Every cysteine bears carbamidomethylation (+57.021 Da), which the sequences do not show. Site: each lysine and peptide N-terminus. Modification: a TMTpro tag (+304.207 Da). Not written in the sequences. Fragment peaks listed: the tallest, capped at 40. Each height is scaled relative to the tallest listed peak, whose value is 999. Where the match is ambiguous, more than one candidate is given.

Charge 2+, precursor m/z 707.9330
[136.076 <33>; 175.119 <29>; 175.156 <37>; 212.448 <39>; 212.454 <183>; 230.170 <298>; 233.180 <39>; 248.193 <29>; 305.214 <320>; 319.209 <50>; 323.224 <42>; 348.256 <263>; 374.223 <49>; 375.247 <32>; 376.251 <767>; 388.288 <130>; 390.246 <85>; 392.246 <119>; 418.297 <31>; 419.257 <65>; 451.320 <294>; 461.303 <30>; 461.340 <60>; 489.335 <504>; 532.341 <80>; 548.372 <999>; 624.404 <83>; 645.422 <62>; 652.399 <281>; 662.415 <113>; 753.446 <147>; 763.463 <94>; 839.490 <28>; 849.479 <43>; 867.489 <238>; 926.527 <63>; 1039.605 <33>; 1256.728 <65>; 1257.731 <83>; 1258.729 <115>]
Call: ALYTNPK (99%)
Calculated monoisotopic mass: 1413.8477 Da; Matched intensity: 72%; Protein: Retinoid-inducible serine carboxypeptidase (Scpep1, Q920A6); Location: 401-407; Organism: Rattus norvegicus; Neutral mass: 1413.851 Da; Residues the ladder does not order: none
Assignments: 548.372 is y2; 376.251 is b1; 489.335 is b2; 305.214 is cleaved tag; 451.320 is y1; 652.399 is b3; 348.256 is a1; 867.489 is b5; 753.446 is b4; 662.415 is y3; 763.463 is y4; 624.404 is a3; 926.527 is y5; 461.340 is a2; 849.479 is b5-H2O; 136.076 is immonium Y; 1039.605 is y6; 839.490 is a5

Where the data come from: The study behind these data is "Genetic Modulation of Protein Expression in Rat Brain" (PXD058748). The sample analysed here came from Rattus norvegicus. Conditions of this sample: material: whole brain. Proteolysis: trypsin. Instrument: Orbitrap Fusion (fragmentation by HCD).